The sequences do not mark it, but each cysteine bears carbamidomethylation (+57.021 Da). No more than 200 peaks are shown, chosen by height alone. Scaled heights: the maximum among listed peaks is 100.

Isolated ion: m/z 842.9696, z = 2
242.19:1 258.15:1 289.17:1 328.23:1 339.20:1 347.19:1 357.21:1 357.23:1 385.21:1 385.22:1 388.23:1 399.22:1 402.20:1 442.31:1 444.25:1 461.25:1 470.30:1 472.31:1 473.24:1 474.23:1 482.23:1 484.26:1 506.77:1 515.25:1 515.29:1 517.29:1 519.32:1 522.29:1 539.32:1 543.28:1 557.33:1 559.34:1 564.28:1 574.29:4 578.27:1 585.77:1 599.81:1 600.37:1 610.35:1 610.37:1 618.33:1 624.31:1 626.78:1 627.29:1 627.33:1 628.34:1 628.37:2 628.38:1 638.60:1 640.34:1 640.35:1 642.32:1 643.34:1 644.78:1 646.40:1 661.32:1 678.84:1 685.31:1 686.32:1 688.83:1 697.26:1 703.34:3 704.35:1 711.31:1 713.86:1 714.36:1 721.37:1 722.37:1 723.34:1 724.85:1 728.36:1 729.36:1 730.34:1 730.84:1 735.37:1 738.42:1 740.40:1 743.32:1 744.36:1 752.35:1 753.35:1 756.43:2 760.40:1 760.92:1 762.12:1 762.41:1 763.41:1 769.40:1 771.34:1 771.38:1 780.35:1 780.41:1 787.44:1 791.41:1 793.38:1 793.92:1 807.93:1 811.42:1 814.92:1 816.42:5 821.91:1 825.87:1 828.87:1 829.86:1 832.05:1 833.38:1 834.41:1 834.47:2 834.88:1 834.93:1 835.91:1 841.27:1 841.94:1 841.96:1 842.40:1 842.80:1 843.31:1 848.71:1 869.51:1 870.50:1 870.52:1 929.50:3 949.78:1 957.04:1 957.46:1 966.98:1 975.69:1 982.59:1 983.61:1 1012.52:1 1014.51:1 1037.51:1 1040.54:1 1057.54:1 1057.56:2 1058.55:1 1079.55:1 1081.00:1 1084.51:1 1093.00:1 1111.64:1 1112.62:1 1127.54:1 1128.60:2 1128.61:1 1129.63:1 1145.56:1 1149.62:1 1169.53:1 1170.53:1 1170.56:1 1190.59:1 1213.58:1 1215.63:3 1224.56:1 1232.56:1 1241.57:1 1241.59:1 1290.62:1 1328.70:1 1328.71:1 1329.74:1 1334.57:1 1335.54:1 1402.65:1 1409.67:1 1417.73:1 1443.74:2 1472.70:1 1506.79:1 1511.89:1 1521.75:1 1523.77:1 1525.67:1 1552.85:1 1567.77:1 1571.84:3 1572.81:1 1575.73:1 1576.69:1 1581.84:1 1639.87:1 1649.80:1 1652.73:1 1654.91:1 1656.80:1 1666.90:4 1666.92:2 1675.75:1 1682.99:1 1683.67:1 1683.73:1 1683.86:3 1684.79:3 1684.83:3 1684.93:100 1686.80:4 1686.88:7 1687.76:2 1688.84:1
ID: IKDISAQLLEGEVNR (prob. 99%)
Mods: none; Elemental formula: C72H125N21O25; Theoretical neutral mass: 1683.9155 Da; Mass error: +5.4 ppm; Bonds covered: 12 of 14; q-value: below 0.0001; Residues whose order the peaks leave open: G11-E12, N14-R15
Peak assignments:
m/z 289.17: y2
m/z 339.20: b3-H2O
m/z 357.21: b3
m/z 388.23: y3
m/z 470.30: b4
m/z 539.32: b5-H2O
m/z 557.33: b5
m/z 574.29: y5
m/z 599.81: y11-NH3++
m/z 600.37: a6
m/z 610.35: b6-H2O
m/z 628.37: b6
m/z 640.35: b12-H2O++
m/z 703.34: y6
m/z 713.86: y13-NH3++
m/z 714.36: y13-NH3++ iso1
m/z 738.42: b7-H2O
m/z 756.43: b7
m/z 816.42: y7
m/z 869.51: b8
m/z 929.50: y8
m/z 982.59: b9
m/z 1040.54: y9-NH3
m/z 1057.56: y9
m/z 1111.64: b10
m/z 1128.60: y10
m/z 1215.63: y11
m/z 1328.71: y12
m/z 1443.74: y13
m/z 1571.84: y14
m/z 1684.93: precursor

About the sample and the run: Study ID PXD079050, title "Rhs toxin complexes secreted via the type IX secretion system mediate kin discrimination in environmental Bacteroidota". This sample is of Chryseobacterium nematophagum origin. Recorded for this sample: material: culture supernatant (secreted proteins); time: overnight culture; extract: TCA precipitation. Protein cleavage by trypsin. The spectra were recorded on timsTOF HT.